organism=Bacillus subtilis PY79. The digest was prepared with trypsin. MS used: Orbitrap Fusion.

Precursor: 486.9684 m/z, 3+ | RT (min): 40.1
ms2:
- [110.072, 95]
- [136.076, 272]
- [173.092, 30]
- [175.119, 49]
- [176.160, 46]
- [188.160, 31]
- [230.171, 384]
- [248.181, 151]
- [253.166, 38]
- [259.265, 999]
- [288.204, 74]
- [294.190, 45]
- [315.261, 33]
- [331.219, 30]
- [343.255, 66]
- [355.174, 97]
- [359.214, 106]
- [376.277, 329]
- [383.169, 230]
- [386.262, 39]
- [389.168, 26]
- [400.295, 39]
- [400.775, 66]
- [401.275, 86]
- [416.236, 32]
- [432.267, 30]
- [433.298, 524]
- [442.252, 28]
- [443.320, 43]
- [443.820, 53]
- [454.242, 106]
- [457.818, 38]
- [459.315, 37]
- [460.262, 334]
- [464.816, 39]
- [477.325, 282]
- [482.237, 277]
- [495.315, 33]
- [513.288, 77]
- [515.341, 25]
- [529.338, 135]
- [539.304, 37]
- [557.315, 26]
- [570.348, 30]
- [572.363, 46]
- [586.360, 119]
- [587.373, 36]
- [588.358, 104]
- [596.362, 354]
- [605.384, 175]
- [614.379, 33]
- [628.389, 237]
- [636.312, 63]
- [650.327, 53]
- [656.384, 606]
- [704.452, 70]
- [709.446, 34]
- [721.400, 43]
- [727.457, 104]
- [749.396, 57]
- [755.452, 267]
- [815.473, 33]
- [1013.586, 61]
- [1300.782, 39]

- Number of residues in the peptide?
  The peptide is 9 residues long.

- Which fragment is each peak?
  y1 +K(tmt) at 376.28, y2 +T at 477.33, y3 +Q at 605.38, y4 +V at 704.45, b1 +(tmt)-E at 359.21, b2 +T at 460.26, b3 +P at 557.32, b4 +V at 656.38, b5 +V at 755.45, y2-H2O at 459.32, y3-H2O at 587.37, y3-NH3 at 588.36, y3-H2O++ at 294.19, b2-H2O at 442.25, b3-H2O at 539.30, a1 at 331.22, a2 at 432.27, a4 at 628.39, a5 at 727.46, tag ion at 230.17

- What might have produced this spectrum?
  (tmt)-ETPVVVQTK(tmt)
Estimated confidence: confident, 99%
Also possible: n/a

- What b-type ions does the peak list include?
  b1, b2, b3, b4 and b5.

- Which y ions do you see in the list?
  y1, y2, y3 and y4.

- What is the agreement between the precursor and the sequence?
  Expected m/z 486.9693; deviation -1.7 ppm.

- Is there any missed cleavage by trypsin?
  No, none.